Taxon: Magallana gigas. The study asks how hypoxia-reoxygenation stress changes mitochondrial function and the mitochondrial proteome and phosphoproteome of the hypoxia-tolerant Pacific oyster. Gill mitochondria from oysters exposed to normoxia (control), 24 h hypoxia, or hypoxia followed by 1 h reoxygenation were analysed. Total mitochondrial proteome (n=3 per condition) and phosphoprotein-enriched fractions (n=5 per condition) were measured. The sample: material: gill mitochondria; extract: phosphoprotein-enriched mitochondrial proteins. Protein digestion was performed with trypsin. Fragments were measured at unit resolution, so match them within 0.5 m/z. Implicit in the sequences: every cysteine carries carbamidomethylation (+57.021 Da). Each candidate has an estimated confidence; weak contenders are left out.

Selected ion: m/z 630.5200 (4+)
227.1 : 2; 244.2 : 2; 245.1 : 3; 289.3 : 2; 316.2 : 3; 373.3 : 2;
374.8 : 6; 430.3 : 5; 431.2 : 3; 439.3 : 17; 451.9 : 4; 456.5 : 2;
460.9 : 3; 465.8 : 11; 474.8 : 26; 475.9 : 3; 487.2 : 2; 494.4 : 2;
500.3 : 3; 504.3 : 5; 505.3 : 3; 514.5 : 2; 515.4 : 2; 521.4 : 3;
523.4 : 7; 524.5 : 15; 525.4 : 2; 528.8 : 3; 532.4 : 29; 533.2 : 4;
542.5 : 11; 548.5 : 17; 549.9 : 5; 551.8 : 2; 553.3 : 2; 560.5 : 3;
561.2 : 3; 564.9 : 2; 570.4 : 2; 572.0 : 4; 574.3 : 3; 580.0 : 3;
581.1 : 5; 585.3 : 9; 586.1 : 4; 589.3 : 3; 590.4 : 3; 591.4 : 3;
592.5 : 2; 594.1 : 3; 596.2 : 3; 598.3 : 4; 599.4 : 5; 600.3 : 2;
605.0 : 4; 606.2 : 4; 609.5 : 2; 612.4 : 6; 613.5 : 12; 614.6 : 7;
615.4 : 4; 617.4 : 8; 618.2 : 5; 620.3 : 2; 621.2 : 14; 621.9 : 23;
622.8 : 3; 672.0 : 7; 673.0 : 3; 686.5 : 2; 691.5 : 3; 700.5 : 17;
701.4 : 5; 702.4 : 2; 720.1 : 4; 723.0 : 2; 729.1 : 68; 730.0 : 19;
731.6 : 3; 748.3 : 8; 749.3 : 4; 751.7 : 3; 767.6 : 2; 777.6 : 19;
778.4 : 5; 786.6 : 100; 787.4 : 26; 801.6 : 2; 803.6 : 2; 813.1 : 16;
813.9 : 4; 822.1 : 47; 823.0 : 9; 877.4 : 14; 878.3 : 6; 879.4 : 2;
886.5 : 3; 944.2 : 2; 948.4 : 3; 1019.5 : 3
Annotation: 244.2 -> b2; 373.3 -> b3; 439.3 -> b7++; 474.8 -> b8++; 504.3 -> b4; 532.4 -> b9++; 548.5 -> y16+++; 700.5 -> y13++; 729.1 -> y14++; 748.3 -> b6; 749.3 -> b6 isotope; 777.6 -> y15-H2O++; 786.6 -> y15++ or y7; 813.1 -> y16-H2O++; 822.1 -> y16++; 877.4 -> b7; 878.3 -> b7 isotope; 948.4 -> b8
Candidates:
- SREMEDEADGGDEVVNSDDHKGK, 99%
Chemical formula: C98H155N31O45S | Monoisotopic mass: 2518.0514 Da | Mass error: -0.2 ppm | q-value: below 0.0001 | Residues the ladder does not order: S1-R2, E5-D6, G11-K23